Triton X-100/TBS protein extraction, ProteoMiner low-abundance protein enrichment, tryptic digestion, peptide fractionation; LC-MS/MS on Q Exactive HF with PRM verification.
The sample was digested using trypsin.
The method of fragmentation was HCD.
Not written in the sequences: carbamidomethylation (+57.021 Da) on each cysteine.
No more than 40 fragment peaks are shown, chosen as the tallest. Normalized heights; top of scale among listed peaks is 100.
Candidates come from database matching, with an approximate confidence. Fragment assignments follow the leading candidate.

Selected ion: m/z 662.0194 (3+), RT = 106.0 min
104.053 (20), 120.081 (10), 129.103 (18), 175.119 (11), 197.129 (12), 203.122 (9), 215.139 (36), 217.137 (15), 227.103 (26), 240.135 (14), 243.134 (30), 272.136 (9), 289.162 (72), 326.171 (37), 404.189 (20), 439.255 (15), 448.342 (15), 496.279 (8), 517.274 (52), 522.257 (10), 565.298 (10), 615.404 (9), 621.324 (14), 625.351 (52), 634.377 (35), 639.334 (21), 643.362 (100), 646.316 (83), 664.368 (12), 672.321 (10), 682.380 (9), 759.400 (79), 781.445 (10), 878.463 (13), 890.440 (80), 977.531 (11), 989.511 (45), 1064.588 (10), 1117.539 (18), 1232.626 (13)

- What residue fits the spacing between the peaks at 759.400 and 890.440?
  The spacing of 131.040 matches methionine (M), whose residue mass is 131.040.

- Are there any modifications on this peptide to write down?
  None to report.

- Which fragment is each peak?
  {"175.119": "y1 +R", "289.162": "y2 +N", "404.189": "y3 +D", "517.274": "y4 +I", "646.316": "y5 +E", "759.400": "y6 +L", "890.440": "y7 +M", "989.511": "y8 +V", "1232.626": "y11 +GSV", "243.134": "b2 +EL", "639.334": "b6", "272.136": "y2-NH3", "522.257": "b5-H2O", "621.324": "b6-H2O", "878.463": "b9-H2O", "977.531": "b10-H2O", "215.139": "a2", "227.103": "internal PE", "326.171": "internal PEV", "439.255": "internal PEVI", "496.279": "internal PEVIG", "104.053": "immonium M"}

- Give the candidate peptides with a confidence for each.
  ELAPEVIGSVVMLEIDNR (0.99)

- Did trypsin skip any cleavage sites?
  It has none.

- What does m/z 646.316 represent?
  The signal at m/z 646.316 is annotated y5: the last 5 residues (EIDNR), charge 1+.

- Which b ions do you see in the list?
  b2 and b6.

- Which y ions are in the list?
  y1, y2, y3, y4, y5, y6, y7, y8 and y11.